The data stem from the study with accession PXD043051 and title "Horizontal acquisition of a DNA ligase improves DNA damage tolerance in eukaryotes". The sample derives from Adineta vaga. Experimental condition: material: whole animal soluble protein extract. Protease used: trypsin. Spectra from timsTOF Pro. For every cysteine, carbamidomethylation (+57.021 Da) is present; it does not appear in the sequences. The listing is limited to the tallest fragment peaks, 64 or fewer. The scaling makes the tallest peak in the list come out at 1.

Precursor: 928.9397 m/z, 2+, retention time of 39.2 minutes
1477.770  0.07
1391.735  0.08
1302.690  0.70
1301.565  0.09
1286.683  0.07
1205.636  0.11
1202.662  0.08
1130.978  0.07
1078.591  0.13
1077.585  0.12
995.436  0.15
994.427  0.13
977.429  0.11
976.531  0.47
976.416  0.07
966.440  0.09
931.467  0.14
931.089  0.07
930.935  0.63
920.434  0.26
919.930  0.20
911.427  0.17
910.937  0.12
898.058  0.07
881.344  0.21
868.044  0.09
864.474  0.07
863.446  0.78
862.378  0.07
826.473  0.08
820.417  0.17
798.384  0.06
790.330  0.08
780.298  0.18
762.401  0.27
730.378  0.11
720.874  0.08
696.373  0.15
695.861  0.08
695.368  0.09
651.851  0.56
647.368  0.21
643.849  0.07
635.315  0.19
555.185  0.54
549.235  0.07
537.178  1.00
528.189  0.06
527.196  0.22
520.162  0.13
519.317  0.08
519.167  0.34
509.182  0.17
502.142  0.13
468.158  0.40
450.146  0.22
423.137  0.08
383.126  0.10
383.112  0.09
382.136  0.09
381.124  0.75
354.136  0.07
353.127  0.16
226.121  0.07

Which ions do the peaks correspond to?
519.317 -> y5 | 647.368 -> y6 | 762.401 -> y7 | 863.446 -> y8 | 976.531 -> y9 | 1077.585 -> y10 | 1205.636 -> y11 | 1302.690 -> y12 | 651.851 -> y12++ | 695.368 -> y13++ | 820.417 -> y15++ | 381.124 -> b3 | 468.158 -> b4 | 555.185 -> b5 | 780.298 -> b7 | 881.344 -> b8 | 994.427 -> b9 | 730.378 -> y14-NH3++ | 450.146 -> b4-H2O | 537.178 -> b5-H2O | 976.416 -> b9-H2O | 353.127 -> a3 | 527.196 -> a5 | 966.440 -> a9 | 919.930 -> precursor-H2O++ | 920.434 -> precursor-NH3++ | 226.121 -> PQ internal | 995.436 -> b9 isotope | 1078.591 -> y10 isotope

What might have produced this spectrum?
CGYSSPQTLTDQSTAIK (confidence 0.99)

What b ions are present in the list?
b3, b4, b5, b7, b8 and b9.

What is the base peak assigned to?
m/z 537.178: b5-H2O, the first 5 residues (CGYSS), charge 1+ after loss of water.

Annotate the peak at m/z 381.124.
It is b3 at m/z 381.124: the first 3 residues (CGY), charge 1+.

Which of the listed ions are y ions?
y5, y6, y7, y8, y9, y10, y11, y12, y13 and y15.